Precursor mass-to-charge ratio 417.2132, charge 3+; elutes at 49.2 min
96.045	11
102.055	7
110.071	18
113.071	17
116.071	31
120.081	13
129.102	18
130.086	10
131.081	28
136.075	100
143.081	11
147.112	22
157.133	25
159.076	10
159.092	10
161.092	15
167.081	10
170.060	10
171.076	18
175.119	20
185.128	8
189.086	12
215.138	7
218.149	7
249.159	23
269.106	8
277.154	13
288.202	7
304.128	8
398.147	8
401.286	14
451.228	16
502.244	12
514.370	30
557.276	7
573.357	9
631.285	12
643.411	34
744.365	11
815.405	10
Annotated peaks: 147.112 y1 +K | 502.244 y4 +HMS | 631.285 y5 +E | 744.365 y6 +L | 815.405 y7 +A | 159.076 b2 +GT | 129.102 y1-H2O | 130.086 y1-NH3 | 304.128 b3-H2O | 131.081 a2 | 398.147 int. EHM | 451.228 int. ALEH | 102.055 imm E | 110.071 imm H | 136.075 imm Y
Best candidate: GTYLALEHMSK
Estimated confidence: firm, 99%
Elemental formula: C55H88N14O17S
Matched intensity: 44%
Backbone bonds with an ion: 6 of 10
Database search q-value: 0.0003
Neutral mass: 1248.618 Da

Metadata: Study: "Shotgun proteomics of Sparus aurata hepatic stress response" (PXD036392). The analysed material came from Sparus aurata. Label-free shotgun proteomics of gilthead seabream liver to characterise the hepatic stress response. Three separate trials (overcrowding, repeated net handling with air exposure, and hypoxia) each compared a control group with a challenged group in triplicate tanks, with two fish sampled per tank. Recorded for this sample: material: liver; trial: overcrowding; time: 54 days. Digested with trypsin. MS instrument: Q Exactive.